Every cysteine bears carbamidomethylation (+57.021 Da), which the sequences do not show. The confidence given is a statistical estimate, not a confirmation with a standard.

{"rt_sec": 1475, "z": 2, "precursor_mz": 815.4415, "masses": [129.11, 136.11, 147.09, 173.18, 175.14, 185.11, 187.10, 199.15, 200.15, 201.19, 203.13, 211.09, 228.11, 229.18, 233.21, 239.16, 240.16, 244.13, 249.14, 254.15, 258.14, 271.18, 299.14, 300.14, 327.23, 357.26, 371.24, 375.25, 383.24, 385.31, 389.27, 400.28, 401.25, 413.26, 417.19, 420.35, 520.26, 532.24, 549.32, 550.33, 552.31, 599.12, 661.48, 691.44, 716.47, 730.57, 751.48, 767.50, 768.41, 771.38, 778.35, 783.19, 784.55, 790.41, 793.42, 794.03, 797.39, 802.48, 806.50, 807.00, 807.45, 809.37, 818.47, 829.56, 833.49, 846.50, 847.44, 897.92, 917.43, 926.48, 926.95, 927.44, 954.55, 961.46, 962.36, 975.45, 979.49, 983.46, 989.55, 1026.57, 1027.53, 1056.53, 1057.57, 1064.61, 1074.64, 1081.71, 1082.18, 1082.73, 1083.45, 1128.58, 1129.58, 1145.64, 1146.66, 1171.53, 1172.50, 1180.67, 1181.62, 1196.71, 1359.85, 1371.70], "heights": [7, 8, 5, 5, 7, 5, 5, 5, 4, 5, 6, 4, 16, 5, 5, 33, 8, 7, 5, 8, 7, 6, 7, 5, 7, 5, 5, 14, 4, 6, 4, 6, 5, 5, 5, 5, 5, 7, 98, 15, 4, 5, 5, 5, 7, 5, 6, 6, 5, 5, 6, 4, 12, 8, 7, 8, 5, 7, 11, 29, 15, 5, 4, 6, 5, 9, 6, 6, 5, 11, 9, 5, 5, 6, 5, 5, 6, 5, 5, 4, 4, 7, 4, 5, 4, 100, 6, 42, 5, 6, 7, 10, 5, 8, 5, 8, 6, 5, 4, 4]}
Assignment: NRYDPTVPLLTGQR [good, 90%]
Elemental formula: C71H116N22O22 | Monoisotopic mass: 1628.8635 Da | Backbone bonds with an ion: 6 of 13 | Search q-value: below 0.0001 | Protein's organism: Nitrosopumilus maritimus | Neutral mass: 1628.868 Da
Peak identities: immonium Y = 136.11 | y1 = 175.14 | b2-NH3 = 254.15 | b2 = 271.18 | b3-NH3 = 417.19 | b4-NH3 = 532.24 | b4 = 549.32 | b4 13C = 550.33 | y7-NH3 = 767.50 | y7 = 784.55 | prec-H2O 2+ = 806.50 | a7 = 818.47 | b7 = 846.50 | b8-NH3 = 926.48 | b9 = 1056.53 | b9 13C = 1057.57 | y10 = 1081.71 | y11 = 1196.71 | y12 = 1359.85

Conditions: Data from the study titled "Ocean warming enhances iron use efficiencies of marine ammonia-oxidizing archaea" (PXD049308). Source species: Nitrosopumilus maritimus SCM1. The sample: strain: SCM1; material: whole cells; medium: trace metal clean medium with 1 mM ammonia. Proteolysis: trypsin. The spectra were recorded on Orbitrap Fusion. MS2 resolution: low (0.5 m/z tolerance).